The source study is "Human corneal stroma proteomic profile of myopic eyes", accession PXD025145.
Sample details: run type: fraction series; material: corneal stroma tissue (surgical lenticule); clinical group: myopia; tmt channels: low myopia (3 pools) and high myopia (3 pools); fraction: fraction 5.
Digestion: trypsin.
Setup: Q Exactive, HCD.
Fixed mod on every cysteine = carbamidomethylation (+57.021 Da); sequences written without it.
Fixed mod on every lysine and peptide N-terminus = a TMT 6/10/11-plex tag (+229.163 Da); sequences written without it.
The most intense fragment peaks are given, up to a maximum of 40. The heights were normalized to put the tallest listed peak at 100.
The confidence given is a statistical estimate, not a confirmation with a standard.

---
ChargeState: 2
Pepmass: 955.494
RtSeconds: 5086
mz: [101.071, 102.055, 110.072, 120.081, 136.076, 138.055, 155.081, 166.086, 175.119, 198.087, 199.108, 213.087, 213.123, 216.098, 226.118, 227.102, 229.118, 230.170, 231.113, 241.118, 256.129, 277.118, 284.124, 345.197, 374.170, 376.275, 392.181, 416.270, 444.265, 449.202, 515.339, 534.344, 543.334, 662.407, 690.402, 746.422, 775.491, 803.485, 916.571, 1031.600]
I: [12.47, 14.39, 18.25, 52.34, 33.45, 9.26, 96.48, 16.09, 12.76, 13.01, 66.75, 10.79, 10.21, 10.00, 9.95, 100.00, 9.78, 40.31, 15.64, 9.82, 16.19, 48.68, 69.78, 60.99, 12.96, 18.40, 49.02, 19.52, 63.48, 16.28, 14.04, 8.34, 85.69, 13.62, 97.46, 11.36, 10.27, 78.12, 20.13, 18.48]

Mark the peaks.
Q immonium = 101.071, E immonium = 102.055, F immonium = 120.081, int GP = 155.081, y1 = 166.086, int SQ-H2O = 198.087, int PE-CO = 199.108, int SQ = 216.098, int AGP = 226.118, int PE = 227.102, int ID = 229.118, whole tag = 230.170, y2-H2O = 277.118, int GPE = 284.124, b1 = 345.197, y3-H2O = 374.170, y3 = 392.181, a2 = 416.270, b2 = 444.265, y4 = 449.202, a3 = 515.339, b3 = 543.334, a4 = 662.407, b4 = 690.402, a5 = 775.491, b5 = 803.485, b6 = 916.571, b7 = 1031.600

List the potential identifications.
DVVFLIDGSQSAGPEF - very strong

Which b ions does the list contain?
b1, b2, b3, b4, b5, b6 and b7.

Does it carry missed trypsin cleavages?
No missed sites.

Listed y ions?
y1, y3 and y4.